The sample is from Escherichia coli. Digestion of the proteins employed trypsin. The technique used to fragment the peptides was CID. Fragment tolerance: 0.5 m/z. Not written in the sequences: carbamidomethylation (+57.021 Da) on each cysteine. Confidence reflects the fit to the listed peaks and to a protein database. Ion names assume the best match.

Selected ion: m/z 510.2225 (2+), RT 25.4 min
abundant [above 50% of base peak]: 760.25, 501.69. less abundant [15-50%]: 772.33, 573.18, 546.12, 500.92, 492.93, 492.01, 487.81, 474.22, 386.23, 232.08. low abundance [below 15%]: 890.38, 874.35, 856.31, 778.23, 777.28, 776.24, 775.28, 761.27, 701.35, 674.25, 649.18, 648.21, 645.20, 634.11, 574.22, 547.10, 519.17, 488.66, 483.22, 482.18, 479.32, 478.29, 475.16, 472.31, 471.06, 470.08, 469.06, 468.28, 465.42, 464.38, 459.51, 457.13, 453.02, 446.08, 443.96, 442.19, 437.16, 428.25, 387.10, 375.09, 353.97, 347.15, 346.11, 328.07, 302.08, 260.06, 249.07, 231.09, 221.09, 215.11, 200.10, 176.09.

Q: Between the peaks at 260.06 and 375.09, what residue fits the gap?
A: Gap 115.03: aspartate (D), residue mass 115.03.

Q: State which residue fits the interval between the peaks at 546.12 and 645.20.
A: Gap: 99.08 | Match: valine (V) | Residue mass: 99.07

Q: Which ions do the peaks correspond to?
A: y3 (386.23); y4 (546.12); y5 (645.20); y6 (760.25); b2 (260.06); b3 (375.09); b4 (474.22); b5 (634.11); a2 (232.08); a3 (347.15); prec-H2O 2+ (500.92); y3 M+1 (387.10); y4 M+1 (547.10); y6 M+1 (761.27)

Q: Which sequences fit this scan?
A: CVDVCPNR
Reliability: fairly high, 95%

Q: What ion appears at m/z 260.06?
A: m/z 260.06 is labelled b2, which refers to the first 2 residues (CV), charge 1+.

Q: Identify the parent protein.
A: Putative oxidoreductase YgfK (ygfK, Q8XD75), residues 908 to 915.